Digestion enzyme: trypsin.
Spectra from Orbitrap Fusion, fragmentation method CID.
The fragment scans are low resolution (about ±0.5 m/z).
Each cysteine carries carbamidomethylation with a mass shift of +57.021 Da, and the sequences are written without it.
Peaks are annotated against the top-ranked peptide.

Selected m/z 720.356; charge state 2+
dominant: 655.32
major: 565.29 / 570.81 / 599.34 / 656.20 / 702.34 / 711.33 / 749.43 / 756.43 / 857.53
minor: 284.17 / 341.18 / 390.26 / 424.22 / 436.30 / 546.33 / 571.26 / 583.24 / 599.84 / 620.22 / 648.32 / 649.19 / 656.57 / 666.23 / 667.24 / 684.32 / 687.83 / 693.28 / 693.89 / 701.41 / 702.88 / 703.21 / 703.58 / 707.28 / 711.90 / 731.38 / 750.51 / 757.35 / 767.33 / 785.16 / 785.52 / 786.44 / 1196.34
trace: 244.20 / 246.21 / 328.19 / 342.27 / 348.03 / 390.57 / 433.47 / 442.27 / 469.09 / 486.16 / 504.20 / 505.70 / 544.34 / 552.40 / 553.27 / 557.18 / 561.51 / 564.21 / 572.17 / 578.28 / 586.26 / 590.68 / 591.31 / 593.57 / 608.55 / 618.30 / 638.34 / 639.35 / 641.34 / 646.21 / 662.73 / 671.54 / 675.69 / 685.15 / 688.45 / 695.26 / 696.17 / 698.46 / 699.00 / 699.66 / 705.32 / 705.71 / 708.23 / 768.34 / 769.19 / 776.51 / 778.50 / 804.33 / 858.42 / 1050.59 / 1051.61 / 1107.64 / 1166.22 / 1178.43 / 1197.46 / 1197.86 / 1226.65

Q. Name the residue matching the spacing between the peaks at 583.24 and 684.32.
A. The match is threonine (T): gap 101.08, residue mass 101.05.

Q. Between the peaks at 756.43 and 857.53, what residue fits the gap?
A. The interval measures 101.10 and matches threonine (T), residue mass 101.05.

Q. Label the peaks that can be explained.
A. 246.21 = y_2, 390.26 = y_4, 436.30 = b_5-H2O, 565.29 = b_6-H2O, 570.81 = y_12 2+, 583.24 = b_6, 599.34 = y_13 2+, 638.34 = y_7-NH3, 655.32 = y_7, 656.20 = y_7 isotope, 666.23 = b_7-H2O, 684.32 = b_7, 685.15 = b_7 isotope, 711.33 = prec-H2O 2+, 756.43 = y_8, 757.35 = y_8 isotope, 767.33 = b_8-H2O, 768.34 = b_8-H2O isotope, 785.52 = b_8, 786.44 = b_8 isotope, 857.53 = y_9, 858.42 = y_9 isotope, 1050.59 = b_11, 1051.61 = b_11 isotope, 1107.64 = b_12

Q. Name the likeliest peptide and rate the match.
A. ELGPGETTPPAGSAR
Confidence in the match: confident, 99%

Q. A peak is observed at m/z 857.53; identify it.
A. Identity of m/z 857.53: y_9 - the last 9 residues (TTPPAGSAR), charge 1+.

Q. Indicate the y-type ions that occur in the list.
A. y2, y4, y7, y8, y9, y12 and y13.